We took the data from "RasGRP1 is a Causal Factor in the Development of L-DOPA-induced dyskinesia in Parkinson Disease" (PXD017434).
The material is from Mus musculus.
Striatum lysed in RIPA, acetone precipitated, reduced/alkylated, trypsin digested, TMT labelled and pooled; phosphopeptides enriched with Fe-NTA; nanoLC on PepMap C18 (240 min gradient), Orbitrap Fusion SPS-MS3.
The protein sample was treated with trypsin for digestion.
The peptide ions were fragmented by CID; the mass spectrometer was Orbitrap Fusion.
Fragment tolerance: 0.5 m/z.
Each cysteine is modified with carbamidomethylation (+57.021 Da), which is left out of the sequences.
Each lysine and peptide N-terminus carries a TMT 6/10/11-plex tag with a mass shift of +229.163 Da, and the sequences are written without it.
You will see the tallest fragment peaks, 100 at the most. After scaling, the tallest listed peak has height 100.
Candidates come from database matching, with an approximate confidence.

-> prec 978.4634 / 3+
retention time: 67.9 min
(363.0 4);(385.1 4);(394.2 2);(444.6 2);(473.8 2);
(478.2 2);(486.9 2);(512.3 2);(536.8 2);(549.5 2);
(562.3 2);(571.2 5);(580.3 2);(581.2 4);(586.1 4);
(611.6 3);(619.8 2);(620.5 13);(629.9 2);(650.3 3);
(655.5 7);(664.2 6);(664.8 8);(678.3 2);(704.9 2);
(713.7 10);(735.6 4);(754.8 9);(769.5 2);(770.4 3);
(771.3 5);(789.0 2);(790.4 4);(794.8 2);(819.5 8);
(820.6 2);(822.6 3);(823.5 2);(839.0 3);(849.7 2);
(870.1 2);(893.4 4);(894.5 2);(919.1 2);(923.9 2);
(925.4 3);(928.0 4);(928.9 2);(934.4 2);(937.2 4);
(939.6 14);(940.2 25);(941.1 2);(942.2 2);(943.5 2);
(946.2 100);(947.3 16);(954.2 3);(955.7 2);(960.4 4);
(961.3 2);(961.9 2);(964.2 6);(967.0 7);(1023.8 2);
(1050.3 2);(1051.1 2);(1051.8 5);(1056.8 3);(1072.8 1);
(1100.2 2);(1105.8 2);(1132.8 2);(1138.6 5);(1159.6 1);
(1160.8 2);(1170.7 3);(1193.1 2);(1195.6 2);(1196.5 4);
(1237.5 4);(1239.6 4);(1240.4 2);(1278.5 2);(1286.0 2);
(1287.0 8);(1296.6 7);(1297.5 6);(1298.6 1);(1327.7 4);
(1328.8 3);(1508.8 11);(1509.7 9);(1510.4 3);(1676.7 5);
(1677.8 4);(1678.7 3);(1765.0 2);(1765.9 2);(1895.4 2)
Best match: KLS[+79.9663]SSESPAPDTGSSAASGEADTSR - about even, 50%; KLSS[+79.9663]SESPAPDTGSSAASGEADTSR - less likely, 25%; KLSSS[+79.9663]ESPAPDTGSSAASGEADTSR - less likely, 20%; KLSSSES[+79.9663]PAPDTGSSAASGEADTSR - less likely, 5%
Localization is not certain.
Organism: Mus musculus
Fragment ions (top candidate):
| m/z | ion |
|---|---|
| 549.5 | y5 |
| 678.3 | y6 |
| 735.6 | y7 |
| 822.6 | y8 |
| 1138.6 | y12 |
| 1195.6 | y13 |
| 1296.6 | y14 |
| 1508.8 | y16 |
| 754.8 | y16++ |
| 790.4 | y17++ |
| 1676.7 | y18 |
| 839.0 | y18++ |
| 1170.7 | b6 |
| 713.7 | b9++ |
| 819.5 | b11++ |
| 942.2 | b14++ |
| 1056.8 | b17++ |
| 1193.1 | b20++ |
| 769.5 | b3-H3PO4 |
| 536.8 | b6-H3PO4++ |
| 580.3 | b7-H3PO4++ |
| 620.5 | b7-H2O++ |
| 664.8 | b9-H3PO4++ |
| 770.4 | b11-H3PO4++ |
| 1051.1 | b18-H3PO4++ |
| 1237.5 | b22-H3PO4++ |
| 946.2 | prec-H3PO4+++ |
| 823.5 | y8 isotope |
| 1297.5 | y14 isotope |
| 1509.7 | y16 isotope |
| 1677.8 | y18 isotope |